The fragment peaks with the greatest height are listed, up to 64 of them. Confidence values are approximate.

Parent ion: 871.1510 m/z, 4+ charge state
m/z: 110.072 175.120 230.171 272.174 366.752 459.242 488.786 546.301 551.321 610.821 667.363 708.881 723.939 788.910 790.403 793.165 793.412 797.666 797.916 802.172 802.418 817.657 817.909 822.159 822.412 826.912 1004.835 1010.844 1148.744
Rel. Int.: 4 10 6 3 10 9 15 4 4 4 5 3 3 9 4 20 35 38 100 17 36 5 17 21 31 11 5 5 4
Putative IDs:
- [TMT6plex]-NDGVK[TMT6plex]ESS[Phospho]ES[Phospho]TNTT[Phospho]IEDEDTK[TMT6plex]VR (0.10)
- [TMT6plex]-NDGVK[TMT6plex]ES[Phospho]SES[Phospho]TNTT[Phospho]IEDEDTK[TMT6plex]VR (0.10)
- [TMT6plex]-NDGVK[TMT6plex]ES[Phospho]S[Phospho]ESTNTT[Phospho]IEDEDTK[TMT6plex]VR (0.10)
- [TMT6plex]-NDGVK[TMT6plex]ESSES[Phospho]TNT[Phospho]T[Phospho]IEDEDTK[TMT6plex]VR (0.05)
These differ only in where the modification sits.
Precursor neutral mass: 3480.575 Da
Assignments, assuming the first: 175.120 -> y1, 230.171 -> intact tag, 366.752 -> y4++, 459.242 -> b2, 488.786 -> y6++, 546.301 -> y7++, 551.321 -> b6++, 610.821 -> y8++, 667.363 -> y9++, 708.881 -> y10-H3PO4++

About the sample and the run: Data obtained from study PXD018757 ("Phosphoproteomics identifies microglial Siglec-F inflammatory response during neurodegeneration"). The sample originates from Mus musculus. Conditions of this sample: method: TMT labelled, phosphopeptide enrichment, LC-MS/MS. Enzymatic digestion was performed using trypsin. Fragment ions were generated by HCD.